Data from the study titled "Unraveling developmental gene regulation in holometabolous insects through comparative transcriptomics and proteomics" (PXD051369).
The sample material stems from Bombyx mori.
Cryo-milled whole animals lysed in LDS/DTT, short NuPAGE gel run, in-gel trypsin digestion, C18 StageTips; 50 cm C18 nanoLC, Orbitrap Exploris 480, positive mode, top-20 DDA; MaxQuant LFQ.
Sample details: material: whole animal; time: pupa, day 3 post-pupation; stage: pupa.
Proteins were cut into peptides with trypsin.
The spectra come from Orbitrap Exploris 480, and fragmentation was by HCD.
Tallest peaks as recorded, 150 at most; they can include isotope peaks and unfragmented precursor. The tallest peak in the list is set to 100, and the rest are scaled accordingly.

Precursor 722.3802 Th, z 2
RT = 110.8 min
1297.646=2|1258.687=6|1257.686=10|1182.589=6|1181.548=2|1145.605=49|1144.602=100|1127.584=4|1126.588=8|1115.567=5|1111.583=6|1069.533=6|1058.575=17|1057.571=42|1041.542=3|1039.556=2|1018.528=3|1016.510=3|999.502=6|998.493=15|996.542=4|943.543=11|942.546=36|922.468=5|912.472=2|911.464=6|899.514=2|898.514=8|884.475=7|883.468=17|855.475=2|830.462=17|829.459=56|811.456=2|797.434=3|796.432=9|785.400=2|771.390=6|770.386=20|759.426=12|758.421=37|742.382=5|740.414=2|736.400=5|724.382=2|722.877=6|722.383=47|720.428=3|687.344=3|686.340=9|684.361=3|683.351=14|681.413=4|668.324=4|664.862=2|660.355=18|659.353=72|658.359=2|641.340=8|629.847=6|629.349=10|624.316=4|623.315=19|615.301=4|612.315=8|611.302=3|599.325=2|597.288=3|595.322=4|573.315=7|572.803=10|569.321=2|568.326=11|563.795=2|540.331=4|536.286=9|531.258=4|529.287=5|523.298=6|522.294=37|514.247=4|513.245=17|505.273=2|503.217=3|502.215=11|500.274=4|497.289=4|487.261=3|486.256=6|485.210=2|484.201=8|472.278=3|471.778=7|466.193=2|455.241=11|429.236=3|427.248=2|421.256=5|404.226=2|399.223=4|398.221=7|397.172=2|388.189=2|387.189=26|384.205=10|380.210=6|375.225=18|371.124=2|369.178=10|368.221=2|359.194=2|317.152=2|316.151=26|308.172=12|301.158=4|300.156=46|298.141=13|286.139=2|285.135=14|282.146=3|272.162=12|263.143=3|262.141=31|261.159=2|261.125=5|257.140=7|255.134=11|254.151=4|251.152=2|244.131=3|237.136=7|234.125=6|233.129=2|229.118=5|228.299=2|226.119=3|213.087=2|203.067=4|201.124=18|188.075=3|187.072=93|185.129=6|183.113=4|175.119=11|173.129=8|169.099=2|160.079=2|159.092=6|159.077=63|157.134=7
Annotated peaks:
int(AL-CO)	157.134
a2	159.077
a2 iso1	160.079
int(LS-CO)	173.129
int(LS-H2O)	183.113
int(AL)	185.129
b2	187.072
b2 iso1	188.075
int(LS)	201.124
int(SD)	203.067
int(DL)	229.118
int(VH)	237.136
y2-H2O	244.131
int(HF-CO)	257.140
int(FL)	261.159
y2	262.141
y2 iso1	263.143
a3	272.162
b3-H2O	282.146
int(HF)	285.135
int(HF) iso1	286.139
int(LSD-H2O)	298.141
b3	300.156
b3 iso1	301.158
int(AVH)	308.172
int(LSD)	316.151
int(LSD) iso1	317.152
a4	359.194
b4-H2O	369.178
y3	375.225
int(VHF)	384.205
b4	387.189
b4 iso1	388.189
int(HFL)	398.221
int(DLAV)	399.223
int(LAVH)	421.256
int(LSDL)	429.236
int(AVHF)	455.241
y8++	471.778
y8++ iso1	472.278
b5-H2O	484.201
int(VHFL)	497.289
b5	502.215
b5 iso1	503.217
int(HFLD)	513.245
int(HFLD) iso1	514.247
y4	522.294
y4 iso1	523.298
y9++	529.287
y10-H2O++	563.795
y10++	572.803
b6-H2O	597.288
b6	615.301
y11++	629.349
y11++ iso1	629.847
y5-H2O	641.340
y5	659.353
y5 iso1	660.355
y12++	664.862
b7-H2O	668.324
b7	686.340
b7 iso1	687.344
precursor++	722.383
y6-H2O	740.414
y6	758.421
y6 iso1	759.426
b8	785.400
y7-H2O	811.456
y7	829.459
y7 iso1	830.462
b9	922.468
y8	942.546
y8 iso1	943.543
y9-H2O	1039.556
a10	1041.542
y9	1057.571
y9 iso1	1058.575
b10	1069.533
y10-H2O	1126.588
y10-H2O iso1	1127.584
y10	1144.602
y10 iso1	1145.605
y11	1257.686
y11 iso1	1258.687
b12	1297.646
Match: DALSDLAVHFLDK (very high, 99%)
PTMs: none; Formula: C65H102N16O21; Calculated monoisotopic mass: 1442.7405 Da; Error: +3.7 ppm; Explained intensity: 78%; Backbone bonds with an ion: 12 of 12; Protein match: T-complex protein 1 subunit delta (692795, Q2F6C4); Residues: 304-316; Observed mass: 1442.746 Da; Residues the ladder does not order: none